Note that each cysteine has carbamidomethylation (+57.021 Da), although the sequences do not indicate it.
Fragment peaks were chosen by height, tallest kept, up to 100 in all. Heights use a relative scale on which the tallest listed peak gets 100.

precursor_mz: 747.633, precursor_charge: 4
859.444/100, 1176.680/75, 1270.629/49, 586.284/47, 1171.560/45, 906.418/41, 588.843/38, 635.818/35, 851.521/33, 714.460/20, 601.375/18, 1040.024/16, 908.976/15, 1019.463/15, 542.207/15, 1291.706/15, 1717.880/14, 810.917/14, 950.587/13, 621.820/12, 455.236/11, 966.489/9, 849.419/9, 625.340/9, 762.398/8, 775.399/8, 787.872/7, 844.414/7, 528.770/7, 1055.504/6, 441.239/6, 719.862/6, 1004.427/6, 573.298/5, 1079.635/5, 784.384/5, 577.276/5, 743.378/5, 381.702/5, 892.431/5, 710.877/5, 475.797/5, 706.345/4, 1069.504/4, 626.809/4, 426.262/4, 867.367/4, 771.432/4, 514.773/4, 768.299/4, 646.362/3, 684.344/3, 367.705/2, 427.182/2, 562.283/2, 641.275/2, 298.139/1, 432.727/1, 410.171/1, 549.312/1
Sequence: RKPQDHFFDVPAEEDPEVHLGQLKR (0.99)
PTMs: none
Molecular formula: C133H203N39O40
Calculated mass: 2986.5050 Da
Intensity explained: 90%
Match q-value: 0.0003
Precursor neutral mass: 2986.503 Da
Peaks accounted for: int. PAE (298.139) | b(6)(2+) (381.702) | int. FFD (410.171) | y(7)(2+) (426.262) | int. PAEE (427.182) | b(7)(2+) (455.236) | y(8)(2+) (475.797) | b(8)(2+) (528.770) | int. PAEED (542.207) | y(15)(3+) (573.298) | b(9)-18(2+) (577.276) | b(9)(2+) (586.284) | y(10)(2+) (588.843) | y(5) (601.375) | b(5) (625.340) | b(10)-18(2+) (626.809) | b(10)(2+) (635.818) | y(11)(2+) (646.362) | b(11)(2+) (684.344) | y(12)(2+) (710.877) | y(6) (714.460) | b(12)(2+) (719.862) | parent-17(4+) (743.378) | b(6) (762.398) | y(13)(2+) (775.399) | b(13)(2+) (784.384) | y(14)(2+) (810.917) | y(7) (851.521) | y(15)(2+) (859.444) | b(7)-17 (892.431) | b(15)(2+) (906.418) | y(16)(2+) (908.976) | y(8) (950.587) | y(17)(2+) (966.489) | b(17)(2+) (1019.463) | y(18)(2+) (1040.024) | y(9) (1079.635) | b(9) (1171.560) | y(10) (1176.680) | b(10) (1270.629) | y(11) (1291.706) | y(15) (1717.880)

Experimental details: Source species: Solanum tuberosum. The proteins underwent trypsin digestion. Instrument used: Q Exactive.